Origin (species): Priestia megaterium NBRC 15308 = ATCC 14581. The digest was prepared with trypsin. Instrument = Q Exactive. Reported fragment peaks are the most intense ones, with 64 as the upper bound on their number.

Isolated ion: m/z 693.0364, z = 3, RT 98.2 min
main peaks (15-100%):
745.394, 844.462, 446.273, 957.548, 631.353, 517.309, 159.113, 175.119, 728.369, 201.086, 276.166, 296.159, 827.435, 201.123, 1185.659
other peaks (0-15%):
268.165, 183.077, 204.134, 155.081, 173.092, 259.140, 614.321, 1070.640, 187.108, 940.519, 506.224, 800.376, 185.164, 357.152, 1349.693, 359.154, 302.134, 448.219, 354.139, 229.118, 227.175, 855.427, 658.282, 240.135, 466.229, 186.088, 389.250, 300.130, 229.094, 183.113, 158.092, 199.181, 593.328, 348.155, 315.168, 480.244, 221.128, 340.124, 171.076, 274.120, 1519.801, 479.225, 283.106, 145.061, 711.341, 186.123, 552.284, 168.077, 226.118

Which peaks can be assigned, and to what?
- 175.119: y1 +R
- 276.166: y2 +T
- 389.250: y3 +I
- 446.273: y4 +G
- 517.309: y5 +A
- 631.353: y6 +N
- 745.394: y7 +N
- 844.462: y8 +V
- 957.548: y9 +L
- 1070.640: y10 +I
- 1185.659: y11 +D
- 593.328: y11 2+
- 201.086: b2 +EA
- 158.092: y1-NH3
- 259.140: y2-NH3
- 186.123: y3-H2O 2+
- 614.321: y6-NH3
- 728.369: y7-NH3
- 827.435: y8-NH3
- 940.519: y9-NH3
- 183.077: b2-H2O
- 296.159: b3-H2O
- 173.092: a2
- 145.061: int. GS
- 159.113: int. SV-CO
- 183.113: int. IS-H2O
- 186.088: int. NA
- 187.108: int. SV
- 199.181: int. IL-CO
- 201.123: int. IS
- 227.175: int. IL
- 229.094: int. NN
- 229.118: int. DI
- 300.130: int. NNA
- 302.134: int. SVD
- 357.152: int. NNAG
- 359.154: int. GSVD

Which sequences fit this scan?
EAISTFGSVDILVNNAGITR (prob. 99%)

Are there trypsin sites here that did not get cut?
None were missed.

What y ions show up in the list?
y1, y2, y3, y4, y5, y6, y7, y8, y9, y10 and y11.